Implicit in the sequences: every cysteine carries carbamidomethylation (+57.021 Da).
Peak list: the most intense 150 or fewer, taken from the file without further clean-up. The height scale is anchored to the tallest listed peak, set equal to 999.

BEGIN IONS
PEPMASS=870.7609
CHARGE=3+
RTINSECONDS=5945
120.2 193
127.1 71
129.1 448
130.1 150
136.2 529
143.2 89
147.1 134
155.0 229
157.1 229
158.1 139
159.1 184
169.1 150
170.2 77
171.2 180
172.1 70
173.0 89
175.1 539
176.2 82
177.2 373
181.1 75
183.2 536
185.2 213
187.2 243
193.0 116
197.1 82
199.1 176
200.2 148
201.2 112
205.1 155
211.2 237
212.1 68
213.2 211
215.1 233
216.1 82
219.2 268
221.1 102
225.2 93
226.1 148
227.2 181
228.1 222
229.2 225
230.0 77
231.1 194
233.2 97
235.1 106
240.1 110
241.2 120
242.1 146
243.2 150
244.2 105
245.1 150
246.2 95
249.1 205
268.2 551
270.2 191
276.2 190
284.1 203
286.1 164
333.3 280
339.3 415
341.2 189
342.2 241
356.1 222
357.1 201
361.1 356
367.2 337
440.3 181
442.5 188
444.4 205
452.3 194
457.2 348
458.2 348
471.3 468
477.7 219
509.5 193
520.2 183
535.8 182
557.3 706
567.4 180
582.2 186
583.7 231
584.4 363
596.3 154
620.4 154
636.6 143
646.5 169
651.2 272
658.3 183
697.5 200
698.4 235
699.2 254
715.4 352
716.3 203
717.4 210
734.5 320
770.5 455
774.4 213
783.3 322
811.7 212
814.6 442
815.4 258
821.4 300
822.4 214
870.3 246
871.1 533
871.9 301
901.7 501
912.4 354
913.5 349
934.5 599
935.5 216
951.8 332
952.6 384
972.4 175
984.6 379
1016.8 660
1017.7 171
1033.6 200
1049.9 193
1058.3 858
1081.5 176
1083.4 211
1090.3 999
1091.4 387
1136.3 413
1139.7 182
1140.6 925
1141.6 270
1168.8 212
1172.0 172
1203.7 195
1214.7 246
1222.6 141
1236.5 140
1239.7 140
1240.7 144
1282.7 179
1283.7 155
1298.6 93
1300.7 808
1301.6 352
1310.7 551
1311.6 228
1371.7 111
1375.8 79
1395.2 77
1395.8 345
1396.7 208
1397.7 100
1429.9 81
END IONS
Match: RGEDVPEELDVAPLGVISEDEWR (confidence 99%)
Modified residues: none | Formula: C113H176N30O41 | Calculated monoisotopic mass: 2609.2609 Da | Intensity explained: 25% | Bond coverage: 13 of 22 | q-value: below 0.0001 | Species: Mycolicibacterium smegmatis | Measured neutral mass: 2609.261 Da | Order not shown by the fragments: R1-V5, P6-E7, L9-D10, L14-G15, E19-E21
Peak identities: 129.1 -> a1; 159.1 -> W immonium; 175.1 -> y1; 181.1 -> y2^2; 361.1 -> y2; 440.3 -> b4-18; 457.2 -> b8^2; 557.3 -> b5; 620.4 -> b11^2; 651.2 -> y11^2; 717.4 -> y5-17; 734.5 -> y5; 783.3 -> b7; 821.4 -> y6; 912.4 -> b8; 934.5 -> y7; 935.5 -> y7 isotope; 1033.6 -> y8; 1140.6 -> b10; 1141.6 -> b10 isotope; 1203.7 -> y10; 1239.7 -> b11; 1300.7 -> y11; 1301.6 -> y11 isotope; 1310.7 -> b12; 1311.6 -> b12 isotope; 1371.7 -> y12

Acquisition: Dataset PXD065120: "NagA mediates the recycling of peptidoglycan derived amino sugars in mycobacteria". The sample was sourced from Mycolicibacterium smegmatis. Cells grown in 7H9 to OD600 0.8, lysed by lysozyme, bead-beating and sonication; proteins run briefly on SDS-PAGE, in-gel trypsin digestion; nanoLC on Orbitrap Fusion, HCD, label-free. Experimental condition: material: whole cells; medium: Middlebrook 7H9; time: mid-exponential phase (OD600 0.8); genotype: wild type. Enzyme: trypsin. Data acquired on Orbitrap Fusion. Low-resolution MS/MS; allow 0.5 m/z on fragment masses.